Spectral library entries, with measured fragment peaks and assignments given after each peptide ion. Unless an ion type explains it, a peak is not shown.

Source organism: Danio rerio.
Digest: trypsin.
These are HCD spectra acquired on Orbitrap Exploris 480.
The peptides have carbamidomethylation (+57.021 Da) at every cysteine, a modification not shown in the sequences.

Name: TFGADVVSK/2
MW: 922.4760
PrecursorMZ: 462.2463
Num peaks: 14
120.081 30 F immonium
129.102 58 y1-18
130.086 49 y1-17
147.113 82 y1
221.129 100 a2
234.146 14 y2
244.092 7 int. GAD
249.123 6 b2
286.140 12 int. ADV
333.214 12 y3
343.161 16 int. GADV
618.346 6 y6
675.367 60 y7
777.386 12 b8
Conf.: 98%

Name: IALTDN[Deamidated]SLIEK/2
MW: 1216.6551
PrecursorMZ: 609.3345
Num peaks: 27
129.103 5 y1-18
130.087 4 y1-17
147.113 7 y1
157.134 67 a2
185.129 100 b2
187.145 13 int. LT-28
197.129 7 int. LT-18
201.124 5 int. SL
215.139 13 int. LT
243.134 19 int. IE
258.145 9 y2-18
276.155 11 y2
298.141 3 int. N[Deamidated]SL-18
298.214 7 b3
316.152 4 int. N[Deamidated]SL
389.241 11 y3
502.323 7 y4
543.788 4 y10-18^2+
544.280 5 y10-17^2+
589.356 30 y5
704.383 36 y6
819.409 34 y7
902.449 6 y8-18
920.457 60 y8
1015.537 3 y9-18
1033.542 32 y9
1104.582 22 y10
Conf.: 99%